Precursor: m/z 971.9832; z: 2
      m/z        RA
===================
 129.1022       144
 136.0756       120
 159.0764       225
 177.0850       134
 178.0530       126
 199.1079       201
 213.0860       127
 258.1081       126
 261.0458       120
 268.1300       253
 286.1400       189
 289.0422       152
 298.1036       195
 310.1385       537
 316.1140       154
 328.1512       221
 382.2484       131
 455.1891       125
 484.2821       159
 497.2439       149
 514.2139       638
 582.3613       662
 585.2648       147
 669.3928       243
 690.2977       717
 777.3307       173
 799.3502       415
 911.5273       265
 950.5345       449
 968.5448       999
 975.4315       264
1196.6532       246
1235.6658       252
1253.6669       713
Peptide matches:
* [+57.0215]-KPVTVSPTTPTSPTEGEAS	doubtful, 30%
Neutral mass: 1941.952 Da
Assigned peaks:
* 177.0850 = y2+
* 690.2977 = y7+
* 777.3307 = y8+
* 975.4315 = y10+
* 382.2484 = b3+
* 582.3613 = b5+
* 669.3928 = b6+
* 968.5448 = b9+
* 1253.6669 = b12+
* 159.0764 = y2-H2O+
* 950.5345 = b9-H2O+
* 1235.6658 = b12-H2O+
* 199.1079 = int(PT)
* 258.1081 = int(GEA)
* 268.1300 = int(SPT-H2O)
* 286.1400 = int(SPT)
* 298.1036 = int(EGE-H2O)
* 310.1385 = int(PTE-H2O)
* 316.1140 = int(EGE)
* 328.1512 = int(PTE)
* 484.2821 = int(PVTVS)
* 514.2139 = int(PTEGE)

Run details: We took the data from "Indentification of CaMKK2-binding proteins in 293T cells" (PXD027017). Sample species: Homo sapiens. Sample conditions: strain: HEK293T; material: cells; genotype: Flag empty vector; treatment: pull-down control (Flag empty vector); extract: anti-Flag immunoprecipitate. Proteolysis was carried out with trypsin. Fragmentation by HCD; spectra measured on Q Exactive.